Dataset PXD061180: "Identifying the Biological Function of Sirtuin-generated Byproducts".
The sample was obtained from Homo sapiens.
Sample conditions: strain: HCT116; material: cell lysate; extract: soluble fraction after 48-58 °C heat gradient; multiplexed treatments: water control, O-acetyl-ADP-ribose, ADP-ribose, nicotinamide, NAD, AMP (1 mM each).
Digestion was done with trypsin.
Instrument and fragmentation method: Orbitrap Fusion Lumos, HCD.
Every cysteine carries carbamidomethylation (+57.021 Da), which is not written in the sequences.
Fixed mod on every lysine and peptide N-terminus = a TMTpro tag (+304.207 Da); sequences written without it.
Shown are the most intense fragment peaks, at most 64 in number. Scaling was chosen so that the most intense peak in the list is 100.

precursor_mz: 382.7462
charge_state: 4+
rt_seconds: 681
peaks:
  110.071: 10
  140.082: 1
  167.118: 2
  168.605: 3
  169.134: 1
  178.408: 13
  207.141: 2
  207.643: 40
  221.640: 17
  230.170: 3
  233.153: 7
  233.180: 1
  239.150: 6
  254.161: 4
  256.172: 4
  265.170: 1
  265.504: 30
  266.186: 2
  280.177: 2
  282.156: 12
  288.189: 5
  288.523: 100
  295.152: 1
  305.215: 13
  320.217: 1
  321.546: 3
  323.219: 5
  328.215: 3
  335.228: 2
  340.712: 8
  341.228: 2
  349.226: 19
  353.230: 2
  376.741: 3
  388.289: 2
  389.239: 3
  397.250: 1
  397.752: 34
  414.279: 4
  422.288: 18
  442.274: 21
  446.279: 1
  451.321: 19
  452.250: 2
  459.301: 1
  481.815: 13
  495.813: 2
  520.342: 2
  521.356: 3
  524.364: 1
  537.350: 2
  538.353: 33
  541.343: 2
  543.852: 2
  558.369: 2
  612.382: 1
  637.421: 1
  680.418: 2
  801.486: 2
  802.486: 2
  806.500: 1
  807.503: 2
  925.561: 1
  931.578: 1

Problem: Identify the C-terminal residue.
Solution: Residue: lysine (K).

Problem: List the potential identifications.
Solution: HVRPPVSK, 99%

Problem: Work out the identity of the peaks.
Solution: 110.071 [immonium H] | 221.640 [b1^2] | 233.153 [b3^3] | 254.161 [int(RP)] | 265.504 [b4^3] | 305.215 [cleaved tag] | 340.712 [b3-17^2] | 349.226 [b3^2] | 353.230 [int(VRP)] | 389.239 [b4-17^2] | 397.752 [b4^2] | 414.279 [a1] | 442.274 [b1] | 446.279 [b5^2] | 451.321 [y1] | 495.813 [b6^2] | 520.342 [y2-18] | 538.353 [y2] | 541.343 [b2] | 543.852 [y7^2] | 637.421 [y3] | 680.418 [b3-17]